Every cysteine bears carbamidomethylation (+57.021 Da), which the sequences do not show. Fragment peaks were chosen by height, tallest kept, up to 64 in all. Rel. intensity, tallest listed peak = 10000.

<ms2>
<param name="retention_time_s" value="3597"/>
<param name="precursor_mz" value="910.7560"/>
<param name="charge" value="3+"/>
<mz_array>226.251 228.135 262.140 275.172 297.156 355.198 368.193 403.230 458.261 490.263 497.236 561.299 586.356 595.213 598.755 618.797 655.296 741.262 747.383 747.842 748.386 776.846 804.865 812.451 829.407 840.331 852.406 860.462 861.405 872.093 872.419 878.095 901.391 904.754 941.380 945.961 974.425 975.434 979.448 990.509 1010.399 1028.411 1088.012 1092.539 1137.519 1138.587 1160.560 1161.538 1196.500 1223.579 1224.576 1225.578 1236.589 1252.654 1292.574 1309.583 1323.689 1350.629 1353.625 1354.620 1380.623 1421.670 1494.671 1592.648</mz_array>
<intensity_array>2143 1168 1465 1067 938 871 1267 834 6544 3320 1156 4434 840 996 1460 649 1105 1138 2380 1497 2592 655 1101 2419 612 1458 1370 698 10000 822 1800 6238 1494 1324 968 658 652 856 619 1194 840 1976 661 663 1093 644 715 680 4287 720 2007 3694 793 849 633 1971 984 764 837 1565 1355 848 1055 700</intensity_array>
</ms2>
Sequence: DAACEGHVTSPAIANGSLS[Phospho]PEKPVDK
Reliability: highly likely
Alternative assignments: none in contention
Modifications: phosphorylation on S19
Precursor error: +3.4 ppm
Explained intensity: 46%
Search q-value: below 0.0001
Fragment annotation:
262.14,y2
458.26,y4
586.36,y5
812.45,y7
979.45,y8
1092.54,y9
1236.59,y11
618.80,y11 2+
1350.63,y12
1421.67,y13
945.96,y18 2+
741.26,b7
840.33,b8
941.38,b9
1028.41,b10
1196.50,b12
598.76,b12 2+
1309.58,b13
655.30,b13 2+
1380.62,b14
1494.67,b15
747.84,b15 2+
1292.57,b25 2+
1252.65,y12-H3PO4
1323.69,y13-H3PO4
1010.40,b10-H2O
1088.01,b22-H3PO4 2+
878.10,p-H3PO4 3+
904.75,p-H2O 3+
355.20,int(PEK)

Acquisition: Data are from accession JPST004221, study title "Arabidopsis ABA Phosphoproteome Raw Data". Derived from Arabidopsis thaliana. The digest was prepared with trypsin. Spectra were recorded on Q Exactive using HCD fragmentation.